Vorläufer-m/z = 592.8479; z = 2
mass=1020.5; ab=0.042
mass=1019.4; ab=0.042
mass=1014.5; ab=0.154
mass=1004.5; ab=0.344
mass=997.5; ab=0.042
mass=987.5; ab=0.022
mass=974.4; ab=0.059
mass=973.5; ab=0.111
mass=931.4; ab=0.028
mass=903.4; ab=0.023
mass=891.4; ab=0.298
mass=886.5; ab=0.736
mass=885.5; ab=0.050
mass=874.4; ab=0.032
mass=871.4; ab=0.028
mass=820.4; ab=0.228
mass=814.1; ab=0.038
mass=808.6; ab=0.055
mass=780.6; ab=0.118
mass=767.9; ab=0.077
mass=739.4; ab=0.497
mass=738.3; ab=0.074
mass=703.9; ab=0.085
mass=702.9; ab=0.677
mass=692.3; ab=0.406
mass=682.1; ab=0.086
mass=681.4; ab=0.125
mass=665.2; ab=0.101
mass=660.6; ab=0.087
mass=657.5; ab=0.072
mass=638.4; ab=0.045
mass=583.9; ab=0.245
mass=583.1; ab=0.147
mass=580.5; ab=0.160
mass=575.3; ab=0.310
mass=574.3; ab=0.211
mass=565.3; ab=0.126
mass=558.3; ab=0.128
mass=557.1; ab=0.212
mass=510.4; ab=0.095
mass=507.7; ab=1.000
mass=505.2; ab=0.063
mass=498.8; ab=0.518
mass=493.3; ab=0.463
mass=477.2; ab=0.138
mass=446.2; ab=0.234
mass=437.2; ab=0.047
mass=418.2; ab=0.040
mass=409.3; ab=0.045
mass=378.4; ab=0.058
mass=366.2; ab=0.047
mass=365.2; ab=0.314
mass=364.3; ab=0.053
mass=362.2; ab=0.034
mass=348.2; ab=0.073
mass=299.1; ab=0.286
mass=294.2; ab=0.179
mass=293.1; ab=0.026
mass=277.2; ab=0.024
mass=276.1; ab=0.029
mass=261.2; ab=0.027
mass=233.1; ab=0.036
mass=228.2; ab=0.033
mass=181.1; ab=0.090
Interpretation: AVQFFVQALR[Label:13C(6)] (0.99)
Modifications: a heavy SILAC label on R10
Mass error: +0.3 ppm
Explained intensity: 62%
Backbone bonds with an ion: 7 of 9
From protein: DnaJ homolog subfamily C member 7 (DNAJC7, Q99615)
Precursor neutral mass: 1183.681 Da
Peak labels:
mass=1020.5; ab=0.042; annotation=unknown
mass=1019.4; ab=0.042; annotation=unknown
mass=1014.5; ab=0.154; annotation=y8
mass=1004.5; ab=0.344; annotation=b9
mass=997.5; ab=0.042; annotation=y8-NH3
mass=987.5; ab=0.022; annotation=b9-NH3
mass=974.4; ab=0.059; annotation=unknown
mass=973.5; ab=0.111; annotation=unknown
mass=931.4; ab=0.028; annotation=unknown
mass=903.4; ab=0.023; annotation=unknown
mass=891.4; ab=0.298; annotation=b8
mass=886.5; ab=0.736; annotation=y7
mass=885.5; ab=0.050; annotation=unknown
mass=874.4; ab=0.032; annotation=b8-NH3
mass=871.4; ab=0.028; annotation=unknown
mass=820.4; ab=0.228; annotation=b7
mass=814.1; ab=0.038; annotation=unknown
mass=808.6; ab=0.055; annotation=unknown
mass=780.6; ab=0.118; annotation=unknown
mass=767.9; ab=0.077; annotation=unknown
mass=739.4; ab=0.497; annotation=y6
mass=738.3; ab=0.074; annotation=unknown
mass=703.9; ab=0.085; annotation=unknown
mass=702.9; ab=0.677; annotation=unknown
mass=692.3; ab=0.406; annotation=b6
mass=682.1; ab=0.086; annotation=unknown
mass=681.4; ab=0.125; annotation=unknown
mass=665.2; ab=0.101; annotation=unknown
mass=660.6; ab=0.087; annotation=unknown
mass=657.5; ab=0.072; annotation=unknown
mass=638.4; ab=0.045; annotation=unknown
mass=583.9; ab=0.245; annotation=precursor-H2O^2
mass=583.1; ab=0.147; annotation=unknown
mass=580.5; ab=0.160; annotation=unknown
mass=575.3; ab=0.310; annotation=b5-H2O or y5-NH3
mass=574.3; ab=0.211; annotation=y5-H2O
mass=565.3; ab=0.126; annotation=a5
mass=558.3; ab=0.128; annotation=unknown
mass=557.1; ab=0.212; annotation=unknown
mass=510.4; ab=0.095; annotation=unknown
mass=507.7; ab=1.000; annotation=y8^2
mass=505.2; ab=0.063; annotation=unknown
mass=498.8; ab=0.518; annotation=unknown
mass=493.3; ab=0.463; annotation=y4
mass=477.2; ab=0.138; annotation=unknown
mass=446.2; ab=0.234; annotation=b4
mass=437.2; ab=0.047; annotation=unknown
mass=418.2; ab=0.040; annotation=a4
mass=409.3; ab=0.045; annotation=unknown
mass=378.4; ab=0.058; annotation=unknown
mass=366.2; ab=0.047; annotation=y3 isotope
mass=365.2; ab=0.314; annotation=y3
mass=364.3; ab=0.053; annotation=unknown
mass=362.2; ab=0.034; annotation=unknown
mass=348.2; ab=0.073; annotation=y3-NH3
mass=299.1; ab=0.286; annotation=b3
mass=294.2; ab=0.179; annotation=y2
mass=293.1; ab=0.026; annotation=unknown
mass=277.2; ab=0.024; annotation=unknown
mass=276.1; ab=0.029; annotation=y2-H2O
mass=261.2; ab=0.027; annotation=unknown
mass=233.1; ab=0.036; annotation=unknown
mass=228.2; ab=0.033; annotation=unknown
mass=181.1; ab=0.090; annotation=y1

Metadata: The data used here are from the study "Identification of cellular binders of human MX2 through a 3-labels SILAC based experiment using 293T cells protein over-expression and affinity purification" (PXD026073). The sample was sourced from Homo sapiens. Recorded for this sample: strain: 293T; material: cell lysate; extract: streptavidin affinity purification. The proteins were cleaved with trypsin. Instrument | LTQ Orbitrap Velos. The fragment scans are low resolution (about ±0.5 m/z).